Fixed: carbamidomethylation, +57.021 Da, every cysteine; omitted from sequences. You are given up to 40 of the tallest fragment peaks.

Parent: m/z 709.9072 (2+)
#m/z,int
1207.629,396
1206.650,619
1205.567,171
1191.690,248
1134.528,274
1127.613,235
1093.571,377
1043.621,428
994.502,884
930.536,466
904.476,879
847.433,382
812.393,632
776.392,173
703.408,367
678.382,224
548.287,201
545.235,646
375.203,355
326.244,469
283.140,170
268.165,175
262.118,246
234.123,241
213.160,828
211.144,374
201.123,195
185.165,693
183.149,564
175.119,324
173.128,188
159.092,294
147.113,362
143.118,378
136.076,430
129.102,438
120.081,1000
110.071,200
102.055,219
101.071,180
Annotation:
mz,ion
147.113,y1 +K
548.287,y5
776.392,y7 +EV
847.433,y8 +A
994.502,y9 +F
1093.571,y10 +V
1206.650,y11 +L
213.160,b2 +IV
326.244,b3 +L
129.102,y1-H2O
185.165,a2
102.055,imm. E
120.081,imm. F
Suggested sequence: IVLVFAEVLCAGK, almost certain, 99%
Mods: only the fixed ones
Calculated monoisotopic mass: 1417.8003 Da
Mass error: -0.3 ppm
Explained intensity: 42%
Bond coverage: 7 of 12
Measured neutral mass: 1417.800 Da

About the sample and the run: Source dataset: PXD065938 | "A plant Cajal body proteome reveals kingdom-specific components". The sample was taken from Nicotiana benthamiana. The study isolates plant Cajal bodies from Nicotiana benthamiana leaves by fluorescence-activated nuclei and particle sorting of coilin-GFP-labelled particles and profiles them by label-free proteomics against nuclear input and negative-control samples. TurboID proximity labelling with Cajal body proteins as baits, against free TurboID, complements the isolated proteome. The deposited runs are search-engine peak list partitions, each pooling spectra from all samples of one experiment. Experimental condition: material: leaf nuclear fractions and isolated Cajal bodies; extract: fluorescence-activated sorted nuclei and particles, crosslink reversed; method: label-free, Orbitrap Exploris 480, top20 HCD; pooled peak list. The proteins had been digested by trypsin. Fragment peaks have been charge-reduced to 1+ wherever their charge could be determined.